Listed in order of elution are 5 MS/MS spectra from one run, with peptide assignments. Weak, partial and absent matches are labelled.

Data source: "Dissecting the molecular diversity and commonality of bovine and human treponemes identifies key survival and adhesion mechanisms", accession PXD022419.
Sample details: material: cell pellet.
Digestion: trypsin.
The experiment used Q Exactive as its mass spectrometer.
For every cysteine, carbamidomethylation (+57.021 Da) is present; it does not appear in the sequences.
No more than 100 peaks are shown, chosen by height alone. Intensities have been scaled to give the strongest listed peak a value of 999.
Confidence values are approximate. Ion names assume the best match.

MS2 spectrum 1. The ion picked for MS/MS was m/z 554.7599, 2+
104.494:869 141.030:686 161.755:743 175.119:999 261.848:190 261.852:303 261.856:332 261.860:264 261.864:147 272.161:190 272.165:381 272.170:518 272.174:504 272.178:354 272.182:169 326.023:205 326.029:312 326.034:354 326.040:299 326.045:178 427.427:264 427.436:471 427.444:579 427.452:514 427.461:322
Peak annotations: no assignments
Match: no peptide assigned
Neutral mass: 1107.505 Da

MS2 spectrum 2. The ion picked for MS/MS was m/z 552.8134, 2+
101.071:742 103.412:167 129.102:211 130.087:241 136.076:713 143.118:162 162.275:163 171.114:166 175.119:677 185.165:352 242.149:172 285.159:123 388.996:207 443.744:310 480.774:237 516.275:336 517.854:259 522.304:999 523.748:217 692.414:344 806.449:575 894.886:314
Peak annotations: 175.12 y1 +R; 522.30 y4 +IYA; 692.41 y6 +AV; 806.45 y7 +N; 171.11 b2 +VA; 143.12 a2; 285.16 internal-NAV; 101.07 imm(Q); 136.08 imm(Y)
Match: VAQNAVIYAR - strong
Modifications: none | Protein: Signal recognition particle protein (ffh, A0AA87NNP4) | Neutral mass: 1103.612 Da | Order not shown by the fragments: V1-A2, A5-V6, I7-A9

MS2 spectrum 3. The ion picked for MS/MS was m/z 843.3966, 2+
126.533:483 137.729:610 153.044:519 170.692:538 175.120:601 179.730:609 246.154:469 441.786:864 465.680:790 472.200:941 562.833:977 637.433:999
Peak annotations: no assignments
Match: unidentified
Neutral mass: 1684.779 Da

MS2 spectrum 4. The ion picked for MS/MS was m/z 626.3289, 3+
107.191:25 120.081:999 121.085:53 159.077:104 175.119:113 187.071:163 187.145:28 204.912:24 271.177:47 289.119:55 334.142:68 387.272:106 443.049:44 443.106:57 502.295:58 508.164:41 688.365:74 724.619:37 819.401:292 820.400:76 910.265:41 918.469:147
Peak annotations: no assignments
Match: none found
Neutral mass: 1875.965 Da
Some peaks fit a peptide that may have been co-isolated: DAFVMADDVLR, charge 2, m/z 626.31; its peaks: 175.12 y1; 187.07 b2; 334.14 b3; 387.27 y3; 502.30 y4; 688.37 y6; 819.40 y7; 918.47 y8

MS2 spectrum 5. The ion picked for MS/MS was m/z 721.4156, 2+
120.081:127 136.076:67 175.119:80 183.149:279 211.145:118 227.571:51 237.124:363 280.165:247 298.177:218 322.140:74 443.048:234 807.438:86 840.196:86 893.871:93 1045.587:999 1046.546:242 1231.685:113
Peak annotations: 175.12 y1 +R; 1045.59 y10; 1231.69 y12 +SV; 211.15 b2 +PL; 298.18 b3 +S; 280.17 b3-18; 183.15 a2; 120.08 imm(F)
Match: PLSVPQGAIGLFSR - moderate
Neutral mass: 1440.817 Da